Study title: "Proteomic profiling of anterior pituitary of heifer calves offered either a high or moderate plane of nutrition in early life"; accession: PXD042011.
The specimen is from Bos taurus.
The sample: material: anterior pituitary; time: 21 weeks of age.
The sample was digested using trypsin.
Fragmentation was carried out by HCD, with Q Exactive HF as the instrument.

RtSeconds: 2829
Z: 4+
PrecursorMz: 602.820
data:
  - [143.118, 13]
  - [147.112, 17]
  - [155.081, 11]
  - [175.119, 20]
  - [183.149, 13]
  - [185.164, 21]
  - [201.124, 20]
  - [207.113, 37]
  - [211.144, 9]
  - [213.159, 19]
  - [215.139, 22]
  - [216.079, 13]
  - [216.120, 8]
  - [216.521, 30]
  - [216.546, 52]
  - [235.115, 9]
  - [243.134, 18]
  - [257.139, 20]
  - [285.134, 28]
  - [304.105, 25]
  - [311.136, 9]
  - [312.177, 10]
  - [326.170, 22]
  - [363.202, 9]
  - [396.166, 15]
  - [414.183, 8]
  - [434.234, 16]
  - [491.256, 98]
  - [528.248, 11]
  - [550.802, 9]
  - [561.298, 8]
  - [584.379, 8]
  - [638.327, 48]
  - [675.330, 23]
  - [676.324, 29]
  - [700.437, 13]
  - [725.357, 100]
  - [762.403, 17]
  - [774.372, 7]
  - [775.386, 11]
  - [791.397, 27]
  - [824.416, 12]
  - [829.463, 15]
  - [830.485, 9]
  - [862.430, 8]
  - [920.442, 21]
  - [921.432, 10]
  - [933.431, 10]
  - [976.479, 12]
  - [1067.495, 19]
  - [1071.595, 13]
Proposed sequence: LEPHKPQQIPIDSTVSFGASTR [good]
Modified residues: none
Chemical formula: C106H170N30O34
Theoretical neutral mass: 2407.2496 Da
Intensity explained: 37%
Taxon: Bos taurus
Observed mass: 2407.251 Da
Residues whose order the peaks leave open: L1-E2, P3-I9, P10-T14, S20-T21
Peak assignments: y1 175.119 | a2 215.139 | b2 243.134 | internal-PID 326.170 | y3 363.202 | y4 434.234 | y5 491.256 | y6 638.327 | y7 725.357 | y8 824.416 | b9 1071.595